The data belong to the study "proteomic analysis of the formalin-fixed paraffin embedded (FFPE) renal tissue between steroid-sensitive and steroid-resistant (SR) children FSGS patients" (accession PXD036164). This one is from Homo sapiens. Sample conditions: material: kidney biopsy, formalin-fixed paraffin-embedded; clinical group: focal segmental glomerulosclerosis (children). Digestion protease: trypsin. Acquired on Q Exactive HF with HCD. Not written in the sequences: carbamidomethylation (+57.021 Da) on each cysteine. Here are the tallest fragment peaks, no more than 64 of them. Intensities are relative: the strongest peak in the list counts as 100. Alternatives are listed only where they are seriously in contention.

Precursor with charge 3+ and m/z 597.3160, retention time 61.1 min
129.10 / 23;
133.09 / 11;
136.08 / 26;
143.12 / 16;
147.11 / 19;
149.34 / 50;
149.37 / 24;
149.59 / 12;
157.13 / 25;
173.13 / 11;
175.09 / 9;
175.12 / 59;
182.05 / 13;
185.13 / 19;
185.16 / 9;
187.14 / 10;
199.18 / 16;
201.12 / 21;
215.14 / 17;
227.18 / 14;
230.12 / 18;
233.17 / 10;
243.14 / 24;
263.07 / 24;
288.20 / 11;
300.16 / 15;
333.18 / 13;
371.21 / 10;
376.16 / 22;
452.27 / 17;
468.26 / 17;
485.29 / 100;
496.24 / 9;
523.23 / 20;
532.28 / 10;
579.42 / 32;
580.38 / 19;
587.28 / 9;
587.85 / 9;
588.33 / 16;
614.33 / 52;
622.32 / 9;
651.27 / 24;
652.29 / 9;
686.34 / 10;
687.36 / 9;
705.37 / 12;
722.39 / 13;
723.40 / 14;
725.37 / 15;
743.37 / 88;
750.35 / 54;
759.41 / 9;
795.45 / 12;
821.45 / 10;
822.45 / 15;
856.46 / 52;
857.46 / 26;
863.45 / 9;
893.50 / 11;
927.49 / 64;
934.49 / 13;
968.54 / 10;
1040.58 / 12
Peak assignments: 175.12 y(1) | 485.29 y(4) | 243.14 y(4)(2+) | 614.33 y(5) | 743.37 y(6) | 856.46 y(7) | 927.49 y(8) | 1040.58 y(9) | 263.07 b(2) | 376.16 b(3) | 523.23 b(4) | 651.27 b(5) | 750.35 b(6) | 863.45 b(7) | 371.21 y(3)-17 | 468.26 y(4)-17 | 725.37 y(6)-18 | 587.28 b(5)-64 | 157.13 internal LA-28 | 185.13 internal LA
Peptide call: DM(ox)LFQVLALEEPNVR (99%)
Calculated monoisotopic mass: 1788.9080 Da
Error: +10.1 ppm
Explained intensity: 51%
Backbone bonds with an ion: 11 of 14
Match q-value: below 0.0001
Order not shown by the fragments: D1-M2, P12-V14